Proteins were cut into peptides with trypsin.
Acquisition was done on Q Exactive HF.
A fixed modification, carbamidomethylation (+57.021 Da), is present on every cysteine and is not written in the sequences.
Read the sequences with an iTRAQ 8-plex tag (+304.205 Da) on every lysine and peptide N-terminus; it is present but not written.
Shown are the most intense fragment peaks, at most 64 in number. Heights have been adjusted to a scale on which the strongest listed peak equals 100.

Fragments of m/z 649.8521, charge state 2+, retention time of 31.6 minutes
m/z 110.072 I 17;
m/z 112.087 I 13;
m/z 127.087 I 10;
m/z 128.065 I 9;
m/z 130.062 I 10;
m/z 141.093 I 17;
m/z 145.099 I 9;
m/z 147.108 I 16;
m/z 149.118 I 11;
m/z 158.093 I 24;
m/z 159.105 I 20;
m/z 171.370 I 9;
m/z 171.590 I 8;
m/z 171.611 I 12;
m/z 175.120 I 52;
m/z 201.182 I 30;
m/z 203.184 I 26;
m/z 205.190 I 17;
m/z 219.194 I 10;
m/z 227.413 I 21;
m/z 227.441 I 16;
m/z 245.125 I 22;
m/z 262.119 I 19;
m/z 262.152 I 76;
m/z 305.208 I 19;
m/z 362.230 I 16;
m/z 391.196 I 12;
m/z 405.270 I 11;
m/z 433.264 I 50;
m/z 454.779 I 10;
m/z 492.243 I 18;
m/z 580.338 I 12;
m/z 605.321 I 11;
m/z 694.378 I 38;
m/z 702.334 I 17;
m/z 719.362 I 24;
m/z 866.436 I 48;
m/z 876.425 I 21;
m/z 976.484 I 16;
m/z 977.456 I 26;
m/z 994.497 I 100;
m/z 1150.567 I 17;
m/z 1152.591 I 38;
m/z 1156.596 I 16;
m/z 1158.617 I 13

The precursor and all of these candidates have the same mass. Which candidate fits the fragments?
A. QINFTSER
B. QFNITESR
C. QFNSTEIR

B, namely QFNITESR.

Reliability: 99%
What each peak is:
ion	m/z
Imm-R-NH3	112.087
y1-NH3	158.093
y1	175.120
y2-NH3	245.125
FN internal	262.119
y2	262.152
y3	391.196
a1	405.270
b1	433.264
y4	492.243
b2	580.338
y5	605.321
b3	694.378
y6-NH3	702.334
y6	719.362
y7	866.436